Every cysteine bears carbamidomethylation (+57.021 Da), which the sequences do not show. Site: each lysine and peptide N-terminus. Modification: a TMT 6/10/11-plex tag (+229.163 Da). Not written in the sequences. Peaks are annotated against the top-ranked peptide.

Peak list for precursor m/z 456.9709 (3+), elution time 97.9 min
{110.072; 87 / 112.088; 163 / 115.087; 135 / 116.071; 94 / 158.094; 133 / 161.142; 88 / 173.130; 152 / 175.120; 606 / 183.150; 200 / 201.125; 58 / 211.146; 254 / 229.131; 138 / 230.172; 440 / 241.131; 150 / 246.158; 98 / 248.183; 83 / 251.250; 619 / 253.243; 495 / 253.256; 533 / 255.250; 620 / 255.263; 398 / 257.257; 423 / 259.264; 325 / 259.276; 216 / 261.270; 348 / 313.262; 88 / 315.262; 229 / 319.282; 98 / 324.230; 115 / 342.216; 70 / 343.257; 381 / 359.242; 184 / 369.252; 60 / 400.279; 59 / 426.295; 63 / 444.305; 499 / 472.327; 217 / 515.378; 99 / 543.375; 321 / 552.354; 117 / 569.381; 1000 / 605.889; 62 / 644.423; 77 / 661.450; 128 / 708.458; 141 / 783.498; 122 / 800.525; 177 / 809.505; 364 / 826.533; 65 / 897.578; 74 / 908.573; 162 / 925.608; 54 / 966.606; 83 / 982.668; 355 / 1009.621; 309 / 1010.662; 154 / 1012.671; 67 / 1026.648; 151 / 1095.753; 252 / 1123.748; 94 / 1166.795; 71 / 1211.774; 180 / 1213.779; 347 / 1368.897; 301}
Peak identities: Imm-R-NH3 (112.088), y1-NH3 (158.094), int TV-CO (173.130), y1 (175.120), int PL-CO (183.150), int TV (201.125), int PL (211.146), y2-NH3 (229.131), cleaved tag (230.172), y2 (246.158), a1 (315.262), int PLL (324.230), y3-NH3 (342.216), b1 (343.257), y3 (359.242), b2-H2O (426.295), b2 (444.305), y4 (472.327), a3 (515.378), b3 (543.375), y5-NH3 (552.354), y5 (569.381), b4 (644.423), y6-NH3 (708.458), b5-NH3 (783.498), b5 (800.525), y7-NH3 (809.505), y7 (826.533), b6 (897.578), y8-NH3 (908.573), y8 (925.608), a7 (982.668), y9-NH3 (1009.621), b7 (1010.662), y9 (1026.648), a8 (1095.753), b8 (1123.748), prec (1368.897)
Match: LTVTRPLLAR
Match confidence: 99%
Could also be: n/a
Modified residues: only the fixed ones; Molecular formula: C59[13C]4H114N17[15N]O15; Calculated monoisotopic mass: 1367.8816 Da; Mass error: +6.8 ppm; Explained intensity: 59%; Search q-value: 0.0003; Protein: Obscurin-RhoGEF (MGAL_10B050380, A0A8B6D3Z8); Measured neutral mass: 1367.891 Da; Residues whose order the peaks leave open: none

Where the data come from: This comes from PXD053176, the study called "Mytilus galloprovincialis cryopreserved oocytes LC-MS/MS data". The material is from Mytilus galloprovincialis. Sample details: material: oocytes; multiplexed conditions: seawater control, DMSO 1.5 M, ethylene glycol 1.5 M, each cryoprotectant with flash freezing or monitored slow freezing; fraction: 8. Proteolytic enzyme: trypsin. Instrument of acquisition: LTQ Orbitrap Elite.